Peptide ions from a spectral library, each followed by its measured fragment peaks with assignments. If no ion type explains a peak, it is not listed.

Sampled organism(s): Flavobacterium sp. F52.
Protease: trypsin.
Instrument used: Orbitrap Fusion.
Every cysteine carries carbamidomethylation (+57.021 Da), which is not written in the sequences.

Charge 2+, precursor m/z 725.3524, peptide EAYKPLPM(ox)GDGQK
BEGIN PEAKS
{292.167, 7} int(YK)
{332.193, 5} y3
{364.154, 19} b3
{492.238, 6} b4
{504.241, 17} y5
{543.779, 23} y10^2
{625.313, 20} y11^2
{634.256, 5} y6-NH3
{652.298, 5} b12^2
{693.352, 94} precursor-CH4SO^2
{702.379, 24} b6
{716.347, 62} precursor-H2O^2
{716.848, 63} precursor-NH3^2
{748.328, 52} y7
{894.467, 15} y9-CH4SO
{940.445, 5} y9-H2O
{958.462, 100} y9
{1069.543, 5} y10-NH3
END PEAKS
Confidence: confident